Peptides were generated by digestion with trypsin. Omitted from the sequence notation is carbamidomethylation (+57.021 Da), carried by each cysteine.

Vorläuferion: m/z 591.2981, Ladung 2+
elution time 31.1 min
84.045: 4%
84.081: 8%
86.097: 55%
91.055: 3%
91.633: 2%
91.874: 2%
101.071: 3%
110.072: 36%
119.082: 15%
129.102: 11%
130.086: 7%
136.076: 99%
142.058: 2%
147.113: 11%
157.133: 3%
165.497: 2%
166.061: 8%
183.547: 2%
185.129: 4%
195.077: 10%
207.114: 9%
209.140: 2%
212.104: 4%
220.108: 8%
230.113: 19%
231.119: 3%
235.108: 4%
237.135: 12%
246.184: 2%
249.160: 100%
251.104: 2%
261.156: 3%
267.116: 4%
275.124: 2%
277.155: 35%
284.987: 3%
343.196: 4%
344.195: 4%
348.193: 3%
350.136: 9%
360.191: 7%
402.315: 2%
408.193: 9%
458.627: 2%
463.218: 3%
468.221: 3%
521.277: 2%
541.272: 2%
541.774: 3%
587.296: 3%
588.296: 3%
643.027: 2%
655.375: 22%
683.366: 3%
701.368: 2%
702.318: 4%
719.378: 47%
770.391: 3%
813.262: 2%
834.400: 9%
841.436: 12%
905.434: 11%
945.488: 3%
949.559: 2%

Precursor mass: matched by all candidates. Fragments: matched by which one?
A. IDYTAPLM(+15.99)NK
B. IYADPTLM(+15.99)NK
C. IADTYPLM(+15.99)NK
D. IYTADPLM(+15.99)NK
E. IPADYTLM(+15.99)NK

Selected: B, IYADPTLM(+15.99)NK. Ion matches (b and y): 4 for A, 11 for B, 5 for C, 6 for D and 4 for E.

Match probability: 99%
Peak assignments: 147.113 y1, 261.156 y2, 408.193 y3, 521.277 y4, 719.378 y6, 360.191 y6²⁺, 834.400 y7, 905.434 y8, 277.155 b2, 348.193 b3, 463.218 b4, 129.102 y1-H2O, 130.086 y1-NH3, 344.195 y3-CH4SO, 655.375 y6-CH4SO, 701.368 y6-H2O, 249.160 a2, 207.114 internal-YA-CO, 235.108 internal-YA, 350.136 internal-YAD, 84.081 imm. K-NH3, 86.097 imm. L/I, 136.076 imm. Y